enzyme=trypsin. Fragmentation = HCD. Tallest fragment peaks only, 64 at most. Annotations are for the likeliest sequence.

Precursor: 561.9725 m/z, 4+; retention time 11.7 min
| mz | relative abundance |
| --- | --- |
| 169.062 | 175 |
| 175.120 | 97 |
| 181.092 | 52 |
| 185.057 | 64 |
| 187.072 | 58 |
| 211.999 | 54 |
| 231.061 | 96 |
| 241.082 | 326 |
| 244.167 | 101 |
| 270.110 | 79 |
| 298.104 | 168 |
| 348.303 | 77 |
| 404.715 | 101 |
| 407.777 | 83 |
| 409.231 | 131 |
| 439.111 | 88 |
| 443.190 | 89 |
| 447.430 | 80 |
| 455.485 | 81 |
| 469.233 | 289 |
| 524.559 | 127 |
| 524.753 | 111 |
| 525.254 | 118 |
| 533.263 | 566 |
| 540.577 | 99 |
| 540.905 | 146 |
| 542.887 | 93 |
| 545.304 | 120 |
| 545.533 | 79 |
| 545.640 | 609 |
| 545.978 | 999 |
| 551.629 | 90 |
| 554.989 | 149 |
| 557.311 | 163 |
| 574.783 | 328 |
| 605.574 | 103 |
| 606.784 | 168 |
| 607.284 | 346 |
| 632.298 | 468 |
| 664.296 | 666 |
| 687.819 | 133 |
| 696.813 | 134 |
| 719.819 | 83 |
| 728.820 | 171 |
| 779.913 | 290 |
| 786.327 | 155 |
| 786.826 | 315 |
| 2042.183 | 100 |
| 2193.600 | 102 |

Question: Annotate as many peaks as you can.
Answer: 175.120 (y1); 409.231 (y3); 404.715 (y6(2+)); 469.233 (y7(2+)); 533.263 (y8(2+)); 606.784 (y9(2+)); 664.296 (y10(2+)); 443.190 (y10(3+)); 728.820 (y11(2+)); 786.327 (y12(2+)); 524.559 (y12(3+)); 187.072 (b2); 524.753 (y8-NH3(2+)); 574.783 (y9-CH4SO(2+)); 632.298 (y10-CH4SO(2+)); 696.813 (y11-CH4SO(2+)); 719.819 (y11-H2O(2+)); 169.062 (b2-H2O); 298.104 (b3-H2O); 545.978 (p-CH4SO(4+)); 525.254 (y8-NH3(2+) 13C)

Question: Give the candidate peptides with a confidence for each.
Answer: EGEENDDEDM[Oxidation]QEERNPHR (very strong)